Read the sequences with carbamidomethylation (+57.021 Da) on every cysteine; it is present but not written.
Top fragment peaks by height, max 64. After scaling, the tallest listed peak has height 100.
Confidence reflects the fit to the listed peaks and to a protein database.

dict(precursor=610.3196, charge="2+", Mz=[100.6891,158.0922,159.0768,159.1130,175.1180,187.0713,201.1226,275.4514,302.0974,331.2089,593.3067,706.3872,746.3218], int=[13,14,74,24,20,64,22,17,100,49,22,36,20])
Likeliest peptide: DADLVLFDGVR (firm, 99%)
Modified residues: none; Chemical formula: C54H86N14O18; Calculated mass: 1218.6245 Da; Matched intensity: 80%; Bonds covered: 6 of 10; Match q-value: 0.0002; Source protein: HAD family hydrolase (H16_A2577, Q0K8L1); Protein positions: 84-94; Species: Cupriavidus necator; Residues the ladder does not order: D1-A2, L4-V5, F7-D8, G9-V10
Fragment annotation:
175.1180 → y1
331.2089 → y3
593.3067 → y5
706.3872 → y6
187.0713 → b2
302.0974 → b3
158.0922 → y1-NH3
159.0768 → a2

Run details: This one is from Cupriavidus necator H16. Recorded for this sample: strain: Re2058/pCB113 (derived from H16); material: promoter pull-down eluate from crude protein extract; medium: mineral salts medium with canola oil and urea; treatment: promoter DNA pull-down. Peptides were generated by digestion with trypsin. Instrument: Q Exactive HF. Fragments with a clear isotope pattern were recalculated as singly charged ions.